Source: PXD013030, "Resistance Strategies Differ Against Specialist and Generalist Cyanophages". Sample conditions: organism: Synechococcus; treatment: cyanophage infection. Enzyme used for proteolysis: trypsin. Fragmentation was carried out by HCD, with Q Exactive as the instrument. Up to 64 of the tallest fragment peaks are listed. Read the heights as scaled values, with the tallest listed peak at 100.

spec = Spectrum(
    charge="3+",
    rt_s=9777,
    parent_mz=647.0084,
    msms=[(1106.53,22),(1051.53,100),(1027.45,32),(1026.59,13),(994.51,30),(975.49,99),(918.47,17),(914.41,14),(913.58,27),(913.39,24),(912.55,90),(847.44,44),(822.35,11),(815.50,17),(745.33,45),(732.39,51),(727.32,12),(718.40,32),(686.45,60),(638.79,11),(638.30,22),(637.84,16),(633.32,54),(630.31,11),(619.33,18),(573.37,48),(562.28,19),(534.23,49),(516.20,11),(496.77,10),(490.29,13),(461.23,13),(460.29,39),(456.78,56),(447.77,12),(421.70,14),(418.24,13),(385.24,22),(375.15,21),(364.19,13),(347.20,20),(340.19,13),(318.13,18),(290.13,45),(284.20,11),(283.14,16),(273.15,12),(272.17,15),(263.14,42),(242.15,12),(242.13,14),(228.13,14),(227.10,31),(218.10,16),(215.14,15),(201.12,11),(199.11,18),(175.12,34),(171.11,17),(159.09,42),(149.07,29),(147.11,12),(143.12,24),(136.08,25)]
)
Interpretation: SK[+57.0215]LEDDPANPELILTAR [40%] or [+57.0215]-SKLEDDPANPELILTAR [25%]
Observed mass: 1938.003 Da
Interpreted peaks (top candidate):
- 175.12: y1
- 273.15: b2
- 283.14: internal PAN
- 340.19: internal PEL
- 347.20: y3
- 421.70: b7²⁺
- 447.77: y8-H2O²⁺
- 456.78: y8²⁺
- 460.29: y4
- 573.37: y5
- 630.31: b5
- 686.45: y6
- 727.32: b6-H2O
- 745.33: b6
- 815.50: y7
- 847.44: b15²⁺
- 912.55: y8
- 1026.59: y9